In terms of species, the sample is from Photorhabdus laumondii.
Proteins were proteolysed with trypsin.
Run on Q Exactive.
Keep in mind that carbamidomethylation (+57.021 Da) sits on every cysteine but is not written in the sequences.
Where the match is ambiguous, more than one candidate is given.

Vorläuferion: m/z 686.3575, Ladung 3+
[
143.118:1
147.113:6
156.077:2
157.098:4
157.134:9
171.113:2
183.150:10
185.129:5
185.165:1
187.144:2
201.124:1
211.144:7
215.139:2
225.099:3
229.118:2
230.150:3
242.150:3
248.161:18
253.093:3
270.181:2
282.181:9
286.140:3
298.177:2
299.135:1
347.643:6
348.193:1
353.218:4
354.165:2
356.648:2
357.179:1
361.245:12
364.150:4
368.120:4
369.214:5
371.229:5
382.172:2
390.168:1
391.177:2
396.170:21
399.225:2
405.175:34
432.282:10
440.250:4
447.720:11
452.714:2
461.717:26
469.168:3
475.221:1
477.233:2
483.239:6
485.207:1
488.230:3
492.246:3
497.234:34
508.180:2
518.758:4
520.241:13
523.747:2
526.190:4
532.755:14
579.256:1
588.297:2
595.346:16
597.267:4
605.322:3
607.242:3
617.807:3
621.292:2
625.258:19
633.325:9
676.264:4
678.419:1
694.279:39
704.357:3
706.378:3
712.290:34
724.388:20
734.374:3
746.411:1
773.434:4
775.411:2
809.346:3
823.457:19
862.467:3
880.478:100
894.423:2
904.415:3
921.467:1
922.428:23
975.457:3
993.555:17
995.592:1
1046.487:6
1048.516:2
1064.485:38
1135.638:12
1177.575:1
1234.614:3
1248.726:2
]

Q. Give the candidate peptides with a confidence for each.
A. N[Deamidated]HDTGVSPLAAIGVEYAITK, 99%

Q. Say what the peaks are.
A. 143.118: int(IG-CO); 147.113: y1; 157.098: int(GV); 157.134: int(LA-CO); 171.113: int(IG); 183.150: int(PL-CO); 185.129: int(LA); 187.144: int(IT-CO); 201.124: int(VE-CO); 211.144: int(PL); 215.139: int(IT); 225.099: a2; 229.118: int(VE); 230.150: y2-H2O; 242.150: int(AIG); 248.161: y2; 253.093: b2; 270.181: int(IGV); 282.181: int(PLA); 286.140: int(GVE); 298.177: y5++; 347.643: b7-H2O++; 348.193: int(YAI); 353.218: int(PLAA); 356.648: b7++; 361.245: y3; 364.150: int(EYA); 368.120: b3; 369.214: int(SPLA); 396.170: b8-H2O++; 399.225: int(IGVE); 405.175: b8++; 432.282: y4; 452.714: b9-H2O++; 461.717: b9++; 469.168: b4; 477.233: int(EYAI); 488.230: b10-H2O++; 497.234: b10++; 508.180: b5-H2O; 523.747: b11-H2O++; 526.190: b5; 532.755: b11++; 595.346: y5; 597.267: a6; 607.242: b6-H2O; 617.807: b13++; 625.258: b6; 694.279: b7-H2O; 706.378: y6-H2O; 712.290: b7; 724.388: y6; 809.346: b8; 823.457: y7; 862.467: y8-H2O; 880.478: y8; 894.423: a9; 904.415: b9-H2O; 922.428: b9; 975.457: b10-H2O; 993.555: y9; 1046.487: b11-H2O; 1135.638: y11; 1177.575: b12; 1234.614: b13; 1248.726: y12

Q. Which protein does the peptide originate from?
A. Outer membrane protein A (ompA, A0A6L9JDQ2), residues 147 to 166.

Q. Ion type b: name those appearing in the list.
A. b2, b3, b4, b5, b6, b7, b8, b9, b10, b11, b12 and b13.

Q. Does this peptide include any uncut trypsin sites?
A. None present.

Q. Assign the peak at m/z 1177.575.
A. You are looking at b12 at m/z 1177.575, which corresponds to the first 12 residues (NHDTGVSPLAAI), charge 1+.